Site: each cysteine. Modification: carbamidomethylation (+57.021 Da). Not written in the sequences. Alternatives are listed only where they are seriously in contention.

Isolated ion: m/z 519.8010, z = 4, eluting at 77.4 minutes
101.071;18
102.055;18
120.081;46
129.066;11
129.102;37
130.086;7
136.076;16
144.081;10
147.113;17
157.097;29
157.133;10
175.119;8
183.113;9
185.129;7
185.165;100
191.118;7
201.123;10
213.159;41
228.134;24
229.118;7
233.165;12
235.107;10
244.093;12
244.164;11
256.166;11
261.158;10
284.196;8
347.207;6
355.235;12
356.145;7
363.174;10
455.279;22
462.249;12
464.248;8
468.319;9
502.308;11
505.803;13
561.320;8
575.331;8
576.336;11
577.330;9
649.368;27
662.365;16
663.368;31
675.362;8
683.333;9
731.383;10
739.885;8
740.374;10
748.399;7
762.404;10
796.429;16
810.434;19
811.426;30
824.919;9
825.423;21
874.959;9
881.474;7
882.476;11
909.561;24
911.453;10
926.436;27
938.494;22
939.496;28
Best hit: IVAALLENNQTPEGIRIPK [almost certain]
Monoisotopic mass: 2075.1739 Da
Error: +0.5 ppm
Cleavages seen: 9 of 18
Neutral mass: 2075.175 Da
Order not fixed by the main ion series: I1-V2, E7-Q10, P12-I17
Interpreted peaks:
101.071;18 [Imm-Q]
102.055;18 [Imm-E]
120.081;46 [?]
129.066;11 [?]
129.102;37 [y1-18]
130.086;7 [y1-17]
136.076;16 [?]
144.081;10 [?]
147.113;17 [y1]
157.097;29 [?]
157.133;10 [?]
175.119;8 [?]
183.113;9 [?]
185.129;7 [?]
185.165;100 [a2]
191.118;7 [?]
201.123;10 [?]
213.159;41 [b2]
228.134;24 [?]
229.118;7 [?]
233.165;12 [?]
235.107;10 [?]
244.093;12 [?]
244.164;11 [y2]
256.166;11 [internal-AAL]
261.158;10 [?]
284.196;8 [b3]
347.207;6 [?]
355.235;12 [b4]
356.145;7 [?]
363.174;10 [?]
455.279;22 [y8^2+]
462.249;12 [?]
464.248;8 [?]
468.319;9 [b5]
502.308;11 [?]
505.803;13 [y9^2+]
561.320;8 [y10-17^2+]
575.331;8 [?]
576.336;11 [?]
577.330;9 [?]
649.368;27 [?]
662.365;16 [?]
663.368;31 [?]
675.362;8 [y12-17^2+]
683.333;9 [?]
731.383;10 [?]
739.885;8 [y13-17^2+]
740.374;10 [?]
748.399;7 [y13^2+]
762.404;10 [?]
796.429;16 [y14-17^2+]
810.434;19 [?]
811.426;30 [?]
824.919;9 [?]
825.423;21 [?]
874.959;9 [?]
881.474;7 [?]
882.476;11 [?]
909.561;24 [y8]
911.453;10 [?]
926.436;27 [?]
938.494;22 [?]
939.496;28 [?]

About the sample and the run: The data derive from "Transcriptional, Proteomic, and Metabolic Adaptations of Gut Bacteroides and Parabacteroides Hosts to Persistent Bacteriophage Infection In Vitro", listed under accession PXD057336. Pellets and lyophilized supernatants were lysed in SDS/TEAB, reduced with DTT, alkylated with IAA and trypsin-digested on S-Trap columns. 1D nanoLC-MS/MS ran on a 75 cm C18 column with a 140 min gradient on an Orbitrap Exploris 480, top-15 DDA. The protease here was trypsin. Mass spectrometer: Orbitrap Exploris 480. Fragmentation method: HCD.